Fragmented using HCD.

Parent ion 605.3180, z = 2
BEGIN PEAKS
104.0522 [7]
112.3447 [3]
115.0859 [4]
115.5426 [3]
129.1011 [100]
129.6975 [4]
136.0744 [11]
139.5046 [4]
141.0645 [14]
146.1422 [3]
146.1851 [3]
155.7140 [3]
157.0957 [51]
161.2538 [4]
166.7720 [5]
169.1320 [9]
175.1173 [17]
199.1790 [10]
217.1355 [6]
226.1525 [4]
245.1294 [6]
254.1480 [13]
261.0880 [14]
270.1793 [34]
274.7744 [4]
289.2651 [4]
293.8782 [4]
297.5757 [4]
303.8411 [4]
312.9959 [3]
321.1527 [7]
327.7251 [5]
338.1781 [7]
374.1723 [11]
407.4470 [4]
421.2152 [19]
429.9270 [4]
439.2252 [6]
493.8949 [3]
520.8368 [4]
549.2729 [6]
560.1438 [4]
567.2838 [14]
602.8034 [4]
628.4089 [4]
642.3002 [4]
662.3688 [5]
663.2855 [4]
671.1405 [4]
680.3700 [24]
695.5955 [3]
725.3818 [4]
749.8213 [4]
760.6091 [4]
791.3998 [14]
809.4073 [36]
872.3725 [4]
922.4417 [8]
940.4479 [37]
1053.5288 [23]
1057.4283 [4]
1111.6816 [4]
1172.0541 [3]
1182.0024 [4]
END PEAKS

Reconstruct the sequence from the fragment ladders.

The precursor at m/z 605.3180 with charge 2+ has a neutral mass of 1208.621 Da.

From a start of water plus a proton (19.018), the y ions read from the C-terminal end:
y1 175.1173: +156.0995 = R
y2 338.1781: +163.0608 = Y
y3 439.2252: +101.0471 = T
y4 567.2838: +128.0586 = Q
y5 680.3700: +113.0862 = L/I
y6 809.4073: +129.0373 = E
y7 940.4479: +131.0406 = M
y8 1053.5288: +113.0809 = L/I
From the last y ion up to MH+: 156.10 = a gap (could be R, or G + V, in either order)

b ladder (N-terminus first), start = proton (1.007):
b(n) 157.0957: +156.0884 = a gap (could be R, or G + V, in either order)
b(n) 270.1793: +113.0836 = L/I

That gives (156.0884 Da)LMELQTYR; these steps do not settle the rest. Each L may be isoleucine.

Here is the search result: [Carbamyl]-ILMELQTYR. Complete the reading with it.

156.0884: [Carbamyl]-I, 156.090 by calculation
Total: 1208.622 Da calculated, 1208.621 Da from the precursor.

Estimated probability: 99%
Assigned peaks: [(104.0522, "imm. M"), (129.1011, "a1"), (136.0744, "imm. Y"), (157.0957, "b1"), (175.1173, "y1"), (217.1355, "internal LM-CO"), (245.1294, "internal LM"), (261.0880, "internal ME"), (270.1793, "b2"), (321.1527, "y2-NH3"), (338.1781, "y2"), (374.1723, "internal LME"), (421.2152, "y3-H2O"), (439.2252, "y3"), (549.2729, "y4-H2O"), (567.2838, "y4"), (680.3700, "y5"), (791.3998, "y6-H2O"), (809.4073, "y6"), (922.4417, "y7-H2O"), (940.4479, "y7"), (1053.5288, "y8")]